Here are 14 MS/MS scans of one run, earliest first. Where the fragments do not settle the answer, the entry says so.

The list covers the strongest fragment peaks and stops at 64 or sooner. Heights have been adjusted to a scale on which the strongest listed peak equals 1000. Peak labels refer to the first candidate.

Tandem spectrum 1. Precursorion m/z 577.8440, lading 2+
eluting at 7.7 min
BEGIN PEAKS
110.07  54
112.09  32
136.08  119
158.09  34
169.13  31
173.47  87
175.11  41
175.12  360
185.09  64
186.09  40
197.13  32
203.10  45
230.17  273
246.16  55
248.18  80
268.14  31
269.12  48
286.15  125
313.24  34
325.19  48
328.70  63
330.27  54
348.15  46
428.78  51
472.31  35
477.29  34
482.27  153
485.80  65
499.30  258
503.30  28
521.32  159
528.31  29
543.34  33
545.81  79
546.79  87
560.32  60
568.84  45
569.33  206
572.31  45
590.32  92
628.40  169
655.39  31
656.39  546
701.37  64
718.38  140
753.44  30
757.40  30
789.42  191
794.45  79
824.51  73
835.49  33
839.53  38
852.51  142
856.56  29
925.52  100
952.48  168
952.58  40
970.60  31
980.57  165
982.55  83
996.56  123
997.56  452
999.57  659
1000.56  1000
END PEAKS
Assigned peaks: 175.12 = y1+, 499.30 = y4+, 856.56 = y5+, 428.78 = y5++, 970.60 = y6+, 485.80 = y6++, 521.32 = y7++, 185.09 = b2+, 656.39 = b4+, 328.70 = b4++, 753.44 = b5+, 852.51 = b6+, 980.57 = b7+, 158.09 = y1-NH3+, 286.15 = y2-NH3+, 482.27 = y4-NH3+, 839.53 = y5-NH3+, 477.29 = y6-NH3++, 835.49 = b6-NH3+, 628.40 = a4+, 824.51 = a6+, 952.58 = a7+, 568.84 = precursor-H2O++, 569.33 = precursor-NH3++, 325.19 = PVQ internal, 543.34 = ANK(tmt) internal, 112.09 = imm R-NH3, 230.17 = tag ion
Sequences that fit: {"(ac)-AANK(tmt)PVQR": "confident, 99%"}
Chemical formula: C47[13C]4H88N15[15N]O14
Calculated mass: 1153.6770 Da
Mass error: -3.1 ppm
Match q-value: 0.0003

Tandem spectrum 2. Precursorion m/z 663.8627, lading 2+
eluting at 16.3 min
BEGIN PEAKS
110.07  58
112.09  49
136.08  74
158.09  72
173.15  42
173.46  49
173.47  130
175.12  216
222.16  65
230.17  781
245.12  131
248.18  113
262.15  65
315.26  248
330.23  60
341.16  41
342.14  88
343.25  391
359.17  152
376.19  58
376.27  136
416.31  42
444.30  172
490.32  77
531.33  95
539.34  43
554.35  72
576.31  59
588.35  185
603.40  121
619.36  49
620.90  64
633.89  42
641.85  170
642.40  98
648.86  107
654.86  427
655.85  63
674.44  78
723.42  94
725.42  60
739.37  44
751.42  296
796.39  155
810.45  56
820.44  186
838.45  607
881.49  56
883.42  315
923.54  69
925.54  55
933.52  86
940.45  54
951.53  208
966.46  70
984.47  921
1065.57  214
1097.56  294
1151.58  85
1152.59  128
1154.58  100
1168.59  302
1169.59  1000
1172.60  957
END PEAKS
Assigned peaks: 175.12 = y1+, 262.15 = y2+, 376.19 = y3+, 576.31 = y5+, 739.37 = y6+, 796.39 = y7+, 883.42 = y8+, 984.47 = y9+, 343.25 = b1+, 444.30 = b2+, 531.33 = b3+, 588.35 = b4+, 751.42 = b5+, 838.45 = b6+, 951.53 = b7+, 1065.57 = b8+, 158.09 = y1-NH3+, 245.12 = y2-NH3+, 359.17 = y3-NH3+, 966.46 = y9-H2O+, 820.44 = b6-H2O+, 933.52 = b7-H2O+, 315.26 = a1+, 416.31 = a2+, 723.42 = a5+, 810.45 = a6+, 923.54 = a7+, 654.86 = precursor-H2O++, 112.09 = imm R-NH3, 136.08 = imm Y, 230.17 = tag ion
Sequences that fit: {"(tmt)-LTSGYSINSR": "confident, 99%"}
Chemical formula: C54[13C]4H96N15[15N]O19
Calculated mass: 1325.7142 Da
Mass error: -2.5 ppm
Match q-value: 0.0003

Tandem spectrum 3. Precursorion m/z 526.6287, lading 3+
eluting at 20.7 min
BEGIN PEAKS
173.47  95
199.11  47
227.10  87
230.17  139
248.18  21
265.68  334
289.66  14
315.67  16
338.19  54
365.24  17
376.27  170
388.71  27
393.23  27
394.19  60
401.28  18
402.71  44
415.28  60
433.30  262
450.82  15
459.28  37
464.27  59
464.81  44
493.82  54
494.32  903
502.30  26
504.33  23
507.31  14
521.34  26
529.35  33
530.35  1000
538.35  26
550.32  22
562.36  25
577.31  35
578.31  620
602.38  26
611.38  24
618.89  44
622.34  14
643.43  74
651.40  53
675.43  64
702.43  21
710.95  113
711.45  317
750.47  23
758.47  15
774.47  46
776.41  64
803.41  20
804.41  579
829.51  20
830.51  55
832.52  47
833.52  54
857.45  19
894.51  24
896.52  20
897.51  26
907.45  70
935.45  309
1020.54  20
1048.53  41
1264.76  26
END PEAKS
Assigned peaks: 376.27 = y1+, 433.30 = y2+, 530.35 = y3+, 265.68 = y3++, 643.43 = y4+, 774.47 = y5+, 393.23 = b1+, 464.27 = b2+, 578.31 = b3+, 804.41 = b5+, 935.45 = b6+, 1048.53 = b7+, 365.24 = a1+, 550.32 = a3+, 776.41 = a5+, 907.45 = a6+, 1020.54 = a7+, 199.11 = PE-CO internal, 227.10 = PE internal, 230.17 = tag ion
Sequences that fit: {"(tmt)-YANPEMLPGK(tmt)": "confident, 99%"}
Chemical formula: C66[13C]8H118N14[15N]2O19S
Calculated mass: 1576.8689 Da
Mass error: -2.9 ppm
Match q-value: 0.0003

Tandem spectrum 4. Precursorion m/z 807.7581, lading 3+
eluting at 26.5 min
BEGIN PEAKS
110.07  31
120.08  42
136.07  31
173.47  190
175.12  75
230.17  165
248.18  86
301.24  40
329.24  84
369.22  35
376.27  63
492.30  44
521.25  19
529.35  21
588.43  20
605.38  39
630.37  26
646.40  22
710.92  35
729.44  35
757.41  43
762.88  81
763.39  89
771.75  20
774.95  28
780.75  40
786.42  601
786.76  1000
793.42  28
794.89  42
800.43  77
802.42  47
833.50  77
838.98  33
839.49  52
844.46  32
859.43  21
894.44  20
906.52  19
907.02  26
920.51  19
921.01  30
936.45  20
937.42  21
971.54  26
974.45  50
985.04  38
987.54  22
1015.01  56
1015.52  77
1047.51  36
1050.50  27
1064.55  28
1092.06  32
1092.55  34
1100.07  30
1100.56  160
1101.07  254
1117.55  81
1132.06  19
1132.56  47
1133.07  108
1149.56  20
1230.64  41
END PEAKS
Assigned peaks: 175.12 = y1+, 794.89 = y10++, 329.24 = b1+, 492.30 = b2+, 605.38 = b3+, 833.50 = b5+, 646.40 = b7++, 710.92 = b8++, 774.95 = b9++, 838.98 = b10++, 920.51 = b11++, 985.04 = b12++, 937.42 = y7-CH4SO+, 762.88 = y10-CH4SO++, 301.24 = a1+, 786.42 = precursor-CH4SO+++, 136.07 = imm Y, 230.17 = tag ion, 763.39 = y10-CH4SO++ iso1, 786.76 = precursor-CH4SO+++ iso1, 839.49 = b10++ iso1, 921.01 = b11++ iso1
Sequences that fit: {"(tmt)-VYLLDK(tmt)TEQQYEM(ox)MR": "possible, 50%", "(tmt)-VYLLDK(tmt)TEQQYEMM(ox)R": "possible, 40%"}
Too few site-determining ions to place the modification firmly.

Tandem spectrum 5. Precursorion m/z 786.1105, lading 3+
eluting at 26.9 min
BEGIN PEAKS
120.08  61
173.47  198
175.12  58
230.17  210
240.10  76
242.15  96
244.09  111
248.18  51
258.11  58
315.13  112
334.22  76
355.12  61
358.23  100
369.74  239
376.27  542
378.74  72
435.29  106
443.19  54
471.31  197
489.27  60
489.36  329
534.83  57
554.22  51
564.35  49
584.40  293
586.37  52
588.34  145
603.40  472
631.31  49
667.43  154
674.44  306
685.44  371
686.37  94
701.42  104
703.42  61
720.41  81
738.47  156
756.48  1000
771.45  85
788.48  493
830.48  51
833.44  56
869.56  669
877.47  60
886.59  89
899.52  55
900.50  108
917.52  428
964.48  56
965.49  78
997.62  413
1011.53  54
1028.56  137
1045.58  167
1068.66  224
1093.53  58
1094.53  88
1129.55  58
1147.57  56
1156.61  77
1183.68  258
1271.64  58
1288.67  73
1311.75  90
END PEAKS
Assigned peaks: 376.27 = y1+, 489.36 = y2+, 603.40 = y3+, 674.44 = y4+, 788.48 = y5+, 917.52 = y6+, 1045.58 = y7+, 1288.67 = y9+, 358.23 = b1+, 471.31 = b2+, 584.40 = b3+, 685.44 = b4+, 756.48 = b5+, 869.56 = b6+, 997.62 = b7+, 1068.66 = b8+, 1183.68 = b9+, 1311.75 = b10+, 586.37 = y3-NH3+, 771.45 = y5-NH3+, 899.52 = y6-H2O+, 900.50 = y6-NH3+, 1028.56 = y7-NH3+, 1156.61 = y8-NH3+, 1271.64 = y9-NH3+, 667.43 = b4-H2O+, 738.47 = b5-H2O+, 240.10 = QE-H2O internal, 242.15 = LQ internal, 244.09 = DQ internal, 258.11 = QE internal, 315.13 = QAD internal, 443.19 = QADQ internal, 230.17 = tag ion
Sequences that fit: {"(tmt)-QLLTALQADQQENANLK(tmt)": "confident, 99%"}
Chemical formula: C96[13C]8H176N26[15N]2O33
Calculated mass: 2355.3164 Da
Mass error: -2.8 ppm
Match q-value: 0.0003

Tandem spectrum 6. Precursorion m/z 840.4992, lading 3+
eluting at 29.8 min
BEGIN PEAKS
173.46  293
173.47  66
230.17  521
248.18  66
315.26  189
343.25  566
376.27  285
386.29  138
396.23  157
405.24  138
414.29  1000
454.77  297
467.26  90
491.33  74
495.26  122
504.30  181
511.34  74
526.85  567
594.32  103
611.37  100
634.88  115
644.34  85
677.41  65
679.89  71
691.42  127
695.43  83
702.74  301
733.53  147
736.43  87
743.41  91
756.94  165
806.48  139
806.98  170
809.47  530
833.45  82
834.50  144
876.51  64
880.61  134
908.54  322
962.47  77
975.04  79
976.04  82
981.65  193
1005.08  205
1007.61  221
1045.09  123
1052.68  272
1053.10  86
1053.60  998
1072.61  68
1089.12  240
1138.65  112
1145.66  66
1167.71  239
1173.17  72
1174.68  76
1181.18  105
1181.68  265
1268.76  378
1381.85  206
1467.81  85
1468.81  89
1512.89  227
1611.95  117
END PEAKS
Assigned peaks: 376.27 = y1+, 733.53 = y2+, 880.61 = y3+, 981.65 = y4+, 491.33 = y4++, 1052.68 = y5+, 526.85 = y5++, 1167.71 = y6+, 1268.76 = y7+, 634.88 = y7++, 1381.85 = y8+, 691.42 = y8++, 1512.89 = y9+, 756.94 = y9++, 1611.95 = y10+, 806.48 = y10++, 1005.08 = y14++, 1053.60 = y15++, 702.74 = y15+++, 1089.12 = y16++, 343.25 = b1+, 414.29 = b2+, 511.34 = b3+, 695.43 = b5+, 809.47 = b6+, 908.54 = b7+, 1007.61 = b8+, 1138.65 = b9+, 1467.81 = b12+, 1072.61 = b16++, 1045.09 = y15-NH3++, 677.41 = b5-H2O+, 315.26 = a1+, 386.29 = a2+, 834.50 = precursor-H2O+++, 495.26 = PPSNV internal, 594.32 = PPSNVV internal, 230.17 = tag ion, 806.98 = y10++ iso1, 1468.81 = b12+ iso1
Sequences that fit: {"(tmt)-LAPPSNVVMLTDATFK(tmt)K(tmt)": "confident, 99%"}
Chemical formula: C107[13C]12H198N23[15N]3O30S
Calculated mass: 2518.4802 Da
Mass error: -1.7 ppm
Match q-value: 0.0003

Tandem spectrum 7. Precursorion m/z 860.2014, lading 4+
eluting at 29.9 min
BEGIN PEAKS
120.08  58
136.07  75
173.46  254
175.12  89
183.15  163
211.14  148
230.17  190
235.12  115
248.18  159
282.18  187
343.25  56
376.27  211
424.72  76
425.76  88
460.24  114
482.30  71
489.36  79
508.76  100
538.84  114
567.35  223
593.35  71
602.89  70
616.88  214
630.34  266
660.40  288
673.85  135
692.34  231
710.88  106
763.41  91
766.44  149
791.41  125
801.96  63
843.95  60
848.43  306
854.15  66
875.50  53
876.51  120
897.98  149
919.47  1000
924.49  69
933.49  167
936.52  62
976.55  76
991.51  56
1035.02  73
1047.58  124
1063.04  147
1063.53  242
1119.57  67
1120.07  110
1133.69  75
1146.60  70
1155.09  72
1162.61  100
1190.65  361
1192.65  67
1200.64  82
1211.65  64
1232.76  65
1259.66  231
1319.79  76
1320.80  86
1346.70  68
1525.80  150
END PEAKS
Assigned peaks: 175.12 = y1+, 1190.65 = y11+, 1525.80 = y14+, 763.41 = y14++, 897.98 = y17++, 933.49 = y18++, 1063.04 = y21++, 1119.57 = y22++, 1155.09 = y23++, 1211.65 = y24++, 692.34 = b4+, 791.41 = b5+, 848.43 = b6+, 919.47 = b7+, 1200.64 = b10+, 924.49 = y18-H2O++, 1146.60 = y23-NH3++, 282.18 = APL internal, 120.08 = imm F, 136.07 = imm Y, 230.17 = tag ion, 1063.53 = y21++ iso1, 1120.07 = y22++ iso1
Sequences that fit: {"(tmt)-EFADVGAPLALGSDAPTAPHTPLGNIYVGTTR": "probable, 90%"}
Chemical formula: C151[13C]4H242N39[15N]O48
Calculated mass: 3436.7830 Da
Mass error: -1.9 ppm
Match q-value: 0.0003

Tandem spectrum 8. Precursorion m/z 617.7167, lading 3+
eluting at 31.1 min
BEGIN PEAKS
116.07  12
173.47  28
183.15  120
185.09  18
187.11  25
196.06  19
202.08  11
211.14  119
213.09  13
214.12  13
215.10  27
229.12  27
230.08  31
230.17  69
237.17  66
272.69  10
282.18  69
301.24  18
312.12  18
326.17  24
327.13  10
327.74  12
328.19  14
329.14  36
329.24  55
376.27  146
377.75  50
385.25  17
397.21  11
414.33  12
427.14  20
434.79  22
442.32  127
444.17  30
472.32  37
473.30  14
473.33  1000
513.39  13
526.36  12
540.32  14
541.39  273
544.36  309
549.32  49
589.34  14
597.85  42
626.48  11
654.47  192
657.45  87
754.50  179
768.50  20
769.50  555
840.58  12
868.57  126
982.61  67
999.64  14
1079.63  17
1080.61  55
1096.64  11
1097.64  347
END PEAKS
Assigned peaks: 376.27 = y1+, 473.33 = y2+, 237.17 = y2++, 544.36 = y3+, 272.69 = y3++, 657.45 = y4+, 754.50 = y5+, 377.75 = y5++, 329.24 = b1+, 442.32 = b2+, 541.39 = b3+, 654.47 = b4+, 769.50 = b5+, 868.57 = b6+, 982.61 = b7+, 1097.64 = b8+, 526.36 = y3-H2O+, 1079.63 = b8-H2O+, 1080.61 = b8-NH3+, 301.24 = a1+, 414.33 = a2+, 513.39 = a3+, 626.48 = a4+, 840.58 = a6+, 183.15 = PL-CO internal, 185.09 = DP-CO internal, 187.11 = DV-CO internal, 202.08 = ND-CO internal, 211.14 = PL internal, 213.09 = DP internal, 214.12 = VN internal, 215.10 = DV internal, 229.12 = ID internal, 230.08 = ND internal, 282.18 = PLA internal, 326.17 = DPL internal, 327.13 = NDP internal, 328.19 = VID internal, 329.14 = DVN internal, 397.21 = DPLA internal, 444.17 = DVND internal, 230.17 = tag ion
Sequences that fit: {"(tmt)-VIVIDVNDPLAPK(tmt)": "confident, 99%"}
Chemical formula: C80[13C]8H149N17[15N]2O23
Calculated mass: 1850.1283 Da
Mass error: -0.0 ppm
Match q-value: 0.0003

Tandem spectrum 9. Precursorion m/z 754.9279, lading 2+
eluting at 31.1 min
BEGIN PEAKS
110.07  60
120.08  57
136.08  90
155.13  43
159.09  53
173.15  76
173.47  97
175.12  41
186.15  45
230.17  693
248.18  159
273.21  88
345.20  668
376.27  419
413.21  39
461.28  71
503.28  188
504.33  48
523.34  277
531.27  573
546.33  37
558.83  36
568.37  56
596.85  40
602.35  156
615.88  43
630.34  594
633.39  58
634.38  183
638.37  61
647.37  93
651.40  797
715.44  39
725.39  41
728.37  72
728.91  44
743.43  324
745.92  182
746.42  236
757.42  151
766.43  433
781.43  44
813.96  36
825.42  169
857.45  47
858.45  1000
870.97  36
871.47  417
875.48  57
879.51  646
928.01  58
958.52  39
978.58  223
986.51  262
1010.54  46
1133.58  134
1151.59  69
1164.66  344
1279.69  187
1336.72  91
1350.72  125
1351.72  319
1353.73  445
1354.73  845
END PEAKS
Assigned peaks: 376.27 = y1+, 523.34 = y2+, 651.40 = y3+, 766.43 = y4+, 879.51 = y5+, 978.58 = y6+, 1164.66 = y7+, 345.20 = b1+, 531.27 = b2+, 630.34 = b3+, 743.43 = b4+, 858.45 = b5+, 986.51 = b6+, 1133.58 = b7+, 633.39 = y3-H2O+, 634.38 = y3-NH3+, 503.28 = a2+, 602.35 = a3+, 958.52 = a6+, 745.92 = precursor-H2O++, 746.42 = precursor-NH3++, 120.08 = imm F, 159.09 = imm W, 230.17 = tag ion
Sequences that fit: {"(tmt)-DWVLDQFK(tmt)": "confident, 99%"}
Chemical formula: C66[13C]8H111N13[15N]2O18
Calculated mass: 1507.8441 Da
Mass error: -1.9 ppm
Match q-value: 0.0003

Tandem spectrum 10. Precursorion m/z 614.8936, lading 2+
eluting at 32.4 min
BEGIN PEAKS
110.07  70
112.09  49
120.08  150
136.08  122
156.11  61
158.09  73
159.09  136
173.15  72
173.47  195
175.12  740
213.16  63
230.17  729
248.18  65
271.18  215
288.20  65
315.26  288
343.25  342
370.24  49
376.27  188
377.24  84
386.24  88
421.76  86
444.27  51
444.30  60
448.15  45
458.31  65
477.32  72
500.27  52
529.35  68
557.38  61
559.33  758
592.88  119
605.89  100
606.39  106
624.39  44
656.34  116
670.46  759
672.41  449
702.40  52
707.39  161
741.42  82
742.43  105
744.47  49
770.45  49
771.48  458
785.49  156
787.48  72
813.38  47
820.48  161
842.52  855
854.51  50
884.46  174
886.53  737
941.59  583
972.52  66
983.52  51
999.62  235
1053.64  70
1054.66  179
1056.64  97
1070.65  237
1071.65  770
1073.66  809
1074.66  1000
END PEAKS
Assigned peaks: 175.12 = y1+, 288.20 = y2+, 458.31 = y4+, 557.38 = y5+, 670.46 = y6+, 785.49 = y7+, 886.53 = y8+, 343.25 = b1+, 444.30 = b2+, 559.33 = b3+, 672.41 = b4+, 771.48 = b5+, 842.52 = b6+, 941.59 = b7+, 1054.66 = b8+, 158.09 = y1-NH3+, 271.18 = y2-NH3+, 370.24 = y3-NH3+, 315.26 = a1+, 605.89 = precursor-H2O++, 213.16 = IV internal, 112.09 = imm R-NH3, 230.17 = tag ion, 606.39 = precursor-H2O++ iso1
Sequences that fit: {"(tmt)-ITDIVAVLR": "confident, 99%"}
Chemical formula: C53[13C]4H102N13[15N]O15
Calculated mass: 1227.7754 Da
Mass error: -2.2 ppm
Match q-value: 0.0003
Probably co-isolated: (tmt)-FLPDLIAGR (2+), giving 529.35 = y5+, 702.40 = b4+, 741.42 = y7+, 854.51 = y8+

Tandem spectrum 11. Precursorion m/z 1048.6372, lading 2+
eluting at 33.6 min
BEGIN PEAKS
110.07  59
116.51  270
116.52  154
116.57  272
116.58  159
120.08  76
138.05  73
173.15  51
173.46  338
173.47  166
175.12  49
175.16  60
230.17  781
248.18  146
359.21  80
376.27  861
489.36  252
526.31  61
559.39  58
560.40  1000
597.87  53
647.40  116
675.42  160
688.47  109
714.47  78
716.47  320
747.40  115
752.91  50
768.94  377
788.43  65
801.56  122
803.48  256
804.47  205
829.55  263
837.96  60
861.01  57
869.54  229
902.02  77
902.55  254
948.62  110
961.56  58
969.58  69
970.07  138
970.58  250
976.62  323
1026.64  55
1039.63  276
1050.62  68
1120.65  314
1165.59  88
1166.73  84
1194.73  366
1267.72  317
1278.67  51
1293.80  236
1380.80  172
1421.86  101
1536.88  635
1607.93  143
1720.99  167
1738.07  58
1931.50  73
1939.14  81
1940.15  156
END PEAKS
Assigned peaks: 376.27 = y1+, 489.36 = y2+, 560.40 = y3+, 675.42 = y4+, 803.48 = y5+, 902.55 = y6+, 1120.65 = y8+, 1267.72 = y9+, 1380.80 = y10+, 1738.07 = y11+, 869.54 = y11++, 359.21 = b1+, 716.47 = b2+, 829.55 = b3+, 976.62 = b4+, 1194.73 = b6+, 597.87 = b6++, 1293.80 = b7+, 647.40 = b7++, 1421.86 = b8+, 1536.88 = b9+, 768.94 = b9++, 1607.93 = b10+, 804.47 = b10++, 1720.99 = b11+, 861.01 = b11++, 688.47 = a2+, 801.56 = a3+, 948.62 = a4+, 1166.73 = a6+, 1039.63 = precursor-H2O++, 120.08 = imm F, 230.17 = tag ion
Sequences that fit: {"(tmt)-EK(tmt)LFAFVQDALK(tmt)": "confident, 99%"}
Chemical formula: C91[13C]12H165N18[15N]3O24
Calculated mass: 2095.2650 Da
Mass error: -2.5 ppm
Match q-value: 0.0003

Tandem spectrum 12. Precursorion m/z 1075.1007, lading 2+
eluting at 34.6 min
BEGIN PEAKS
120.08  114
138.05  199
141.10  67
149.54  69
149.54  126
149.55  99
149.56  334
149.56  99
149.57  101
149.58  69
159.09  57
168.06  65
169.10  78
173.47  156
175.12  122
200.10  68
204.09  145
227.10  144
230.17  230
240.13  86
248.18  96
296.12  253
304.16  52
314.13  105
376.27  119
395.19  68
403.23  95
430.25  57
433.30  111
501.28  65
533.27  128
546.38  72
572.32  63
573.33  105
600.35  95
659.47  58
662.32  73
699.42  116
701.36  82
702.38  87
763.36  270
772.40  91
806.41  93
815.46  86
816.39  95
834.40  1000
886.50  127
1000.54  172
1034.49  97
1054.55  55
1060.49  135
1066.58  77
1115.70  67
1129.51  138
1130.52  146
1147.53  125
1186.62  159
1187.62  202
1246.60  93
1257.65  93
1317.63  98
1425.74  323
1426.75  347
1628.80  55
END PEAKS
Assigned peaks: 376.27 = y1+, 433.30 = y2+, 546.38 = y3+, 659.47 = y4+, 1115.70 = y8+, 430.25 = b2+, 501.28 = b3+, 572.32 = b4+, 701.36 = b5+, 772.40 = b6+, 1034.49 = b8+, 1066.58 = precursor-NH3++, 120.08 = imm F, 230.17 = tag ion
Sequences that fit: {"(tmt)-EAAAEAFDSLQQIIGK(tmt)": "probable, 90%"}
Chemical formula: C90[13C]8H159N21[15N]2O30
Calculated mass: 2148.1832 Da
Mass error: +1.7 ppm
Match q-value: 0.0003

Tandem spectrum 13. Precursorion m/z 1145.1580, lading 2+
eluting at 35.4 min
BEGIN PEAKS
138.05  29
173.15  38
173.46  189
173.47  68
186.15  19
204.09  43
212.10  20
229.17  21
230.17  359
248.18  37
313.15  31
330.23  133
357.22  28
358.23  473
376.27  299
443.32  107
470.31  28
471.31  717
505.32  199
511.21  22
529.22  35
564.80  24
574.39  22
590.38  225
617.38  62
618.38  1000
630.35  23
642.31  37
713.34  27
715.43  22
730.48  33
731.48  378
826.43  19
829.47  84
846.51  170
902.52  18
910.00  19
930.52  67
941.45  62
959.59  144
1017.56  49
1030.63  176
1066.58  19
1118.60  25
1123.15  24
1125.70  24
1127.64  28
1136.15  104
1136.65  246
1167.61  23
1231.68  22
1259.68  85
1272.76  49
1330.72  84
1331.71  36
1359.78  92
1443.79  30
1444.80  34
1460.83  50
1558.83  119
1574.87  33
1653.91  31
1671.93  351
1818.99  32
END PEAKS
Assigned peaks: 376.27 = y1+, 505.32 = y2+, 731.48 = y4+, 846.51 = y5+, 959.59 = y6+, 1030.63 = y7+, 1272.76 = y9+, 1359.78 = y10+, 1460.83 = y11+, 1574.87 = y12+, 1818.99 = y14+, 910.00 = y14++, 358.23 = b1+, 471.31 = b2+, 618.38 = b3+, 715.43 = b4+, 829.47 = b5+, 930.52 = b6+, 1017.56 = b7+, 1259.68 = b9+, 1330.72 = b10+, 1443.79 = b11+, 1558.83 = b12+, 1125.70 = y8-H2O+, 1653.91 = b13-H2O+, 330.23 = a1+, 443.32 = a2+, 590.38 = a3+, 902.52 = a6+, 1231.68 = a9+, 1136.15 = precursor-H2O++, 1136.65 = precursor-NH3++, 212.10 = PN internal, 313.15 = PNT internal, 529.22 = PNTSE internal, 642.31 = PNTSEL internal, 230.17 = tag ion, 1444.80 = b11+ iso1
Sequences that fit: {"(tmt)-QLFPNTSELALDLLEK(tmt)": "confident, 99%"}
Chemical formula: C99[13C]8H175N21[15N]2O31
Calculated mass: 2288.3033 Da
Mass error: -0.8 ppm
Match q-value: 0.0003

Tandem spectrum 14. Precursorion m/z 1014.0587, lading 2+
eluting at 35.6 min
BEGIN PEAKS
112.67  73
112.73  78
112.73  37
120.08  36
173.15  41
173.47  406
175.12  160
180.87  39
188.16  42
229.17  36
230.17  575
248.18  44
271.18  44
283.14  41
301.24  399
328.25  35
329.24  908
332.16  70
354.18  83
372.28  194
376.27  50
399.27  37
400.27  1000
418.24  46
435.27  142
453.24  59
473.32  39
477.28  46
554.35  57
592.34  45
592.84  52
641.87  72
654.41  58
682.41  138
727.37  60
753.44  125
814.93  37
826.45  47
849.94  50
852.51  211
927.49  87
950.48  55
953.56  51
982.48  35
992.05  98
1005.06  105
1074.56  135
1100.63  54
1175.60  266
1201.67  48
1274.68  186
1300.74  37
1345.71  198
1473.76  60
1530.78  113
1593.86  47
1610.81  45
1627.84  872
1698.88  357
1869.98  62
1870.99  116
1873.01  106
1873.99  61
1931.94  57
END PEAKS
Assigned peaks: 175.12 = y1+, 435.27 = y3+, 727.37 = y5+, 826.45 = y6+, 927.49 = y7+, 1074.56 = y8+, 1175.60 = y9+, 1274.68 = y10+, 1345.71 = y11+, 1473.76 = y12+, 1530.78 = y13+, 1627.84 = y14+, 1698.88 = y15+, 849.94 = y15++, 329.24 = b1+, 400.27 = b2+, 554.35 = b4+, 682.41 = b5+, 753.44 = b6+, 852.51 = b7+, 953.56 = b8+, 1100.63 = b9+, 1201.67 = b10+, 1300.74 = b11+, 271.18 = y2-NH3+, 418.24 = y3-NH3+, 1610.81 = y14-NH3+, 301.24 = a1+, 372.28 = a2+, 654.41 = a5+, 1005.06 = precursor-H2O++, 283.14 = PGQ internal, 354.18 = APGQ internal, 453.24 = PGQAV internal, 120.08 = imm F, 230.17 = tag ion
Sequences that fit: {"(tmt)-VAPGQAVTFTVYEFLR": "confident, 99%"}
Chemical formula: C93[13C]4H148N21[15N]O25
Calculated mass: 2026.1091 Da
Mass error: -3.1 ppm
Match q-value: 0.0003

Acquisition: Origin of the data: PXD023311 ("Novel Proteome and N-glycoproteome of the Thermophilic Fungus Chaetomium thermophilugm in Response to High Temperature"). Species of origin: Thermochaetoides thermophila. Recorded for this sample: strain: CGMCC 3.17990; material: mycelium; medium: CCM medium; time: 3 days growth; temperature: 30, 50 and 55 °C mixed in one TMT set; fraction: 7. The digesting enzyme was trypsin. Tandem mass spectra were obtained on Q Exactive Plus by means of HCD fragmentation.